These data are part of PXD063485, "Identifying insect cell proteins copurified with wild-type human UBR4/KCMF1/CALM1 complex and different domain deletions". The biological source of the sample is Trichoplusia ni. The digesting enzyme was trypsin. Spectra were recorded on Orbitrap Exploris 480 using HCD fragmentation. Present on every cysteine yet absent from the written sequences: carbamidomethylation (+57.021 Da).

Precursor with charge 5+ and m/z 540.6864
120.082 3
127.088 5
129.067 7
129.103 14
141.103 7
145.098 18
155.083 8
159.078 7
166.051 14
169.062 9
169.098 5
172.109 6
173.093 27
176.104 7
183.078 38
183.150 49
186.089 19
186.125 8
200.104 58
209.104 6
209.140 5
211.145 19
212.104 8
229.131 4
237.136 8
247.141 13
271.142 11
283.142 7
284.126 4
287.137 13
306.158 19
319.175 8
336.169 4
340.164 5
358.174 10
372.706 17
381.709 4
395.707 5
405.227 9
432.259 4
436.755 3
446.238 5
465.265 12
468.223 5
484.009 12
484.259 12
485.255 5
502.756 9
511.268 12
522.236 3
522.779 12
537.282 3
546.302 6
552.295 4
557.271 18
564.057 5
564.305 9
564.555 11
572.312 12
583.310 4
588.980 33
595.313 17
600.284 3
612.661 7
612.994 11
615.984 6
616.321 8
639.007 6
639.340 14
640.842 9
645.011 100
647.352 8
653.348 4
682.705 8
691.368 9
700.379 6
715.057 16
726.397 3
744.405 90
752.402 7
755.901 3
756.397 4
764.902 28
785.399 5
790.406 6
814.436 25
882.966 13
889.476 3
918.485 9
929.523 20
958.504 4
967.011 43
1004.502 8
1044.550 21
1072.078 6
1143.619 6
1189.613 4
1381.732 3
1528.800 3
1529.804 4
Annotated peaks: 645.011 (y18^3) | 744.405 (y7) | 200.104 (b2) | 183.150 (int PL-CO) | 967.011 (y18^2) | 183.078 (b2-NH3) | 588.980 (y16^3) | 764.902 (y14^2) | 173.093 (int AT) | 814.436 (y15^2) | 1044.550 (y10) | 929.523 (y9) | 306.158 (int PAH) | 211.145 (int PL) | 186.089 (int GQ) | 557.271 (b6) | 145.098 (int AT-CO) | 372.706 (y7^2) | 715.057 (y20^3) | 882.966 (y16^2) | 287.137 (int TGQ) | 465.265 (y9^2) | 572.312 (y11^2) | 522.779 (y10^2) | 271.142 (b3) | 612.994 (y17^3 isotope) | 358.174 (int QATG) | 918.485 (y17^2) | 640.842 (y12^2) | 405.227 (int PAHV) | 691.368 (y13^2) | 682.705 (y19^3) | 155.083 (int AT-H2O) | 186.125 (int GK) | 237.136 (int HV) | 319.175 (y3) | 647.352 (y6) | 612.661 (y17^3) | 141.103 (int PA-CO) | 283.142 (int GQP) | 159.078 (int TG) | 209.104 (int AH) | 546.302 (y5) | 1072.078 (y20^2) | 172.109 (a2) | 1143.619 (y11) | 209.140 (int HV-CO) | 169.098 (int PA) | 485.255 (int HVFT) | 756.397 (y14-H2O^2 isotope) | 432.259 (y4) | 653.348 (int PAHVFT) | 1529.804 (y14 isotope) | 552.295 (int PAHVF) | 958.504 (y18-NH3^2) | 436.755 (y8^2) | 726.397 (y7-H2O) | 537.282 (precursor-NH3^5) | 1528.800 (y14) | 1381.732 (y13) | 120.082 (F immonium) | 755.901 (y14-H2O^2)
Peptide candidates: {"AQATGQPLPAHVFTHVN[Deamidated]GKPTNISGR": 0.99}
Mods: deamidation on N17; Elemental formula: C118H187N37O36; Precursor error: +0.6 ppm; Intensity explained: 77%; Protein match: Metastasis-associated protein MTA3 (LOC113504993, A0A7E5WRR6); Location: 737-762; Protein's organism: Trichoplusia ni; Order not fixed by the main ion series: A1-Q2, T4-Q6, S24-R26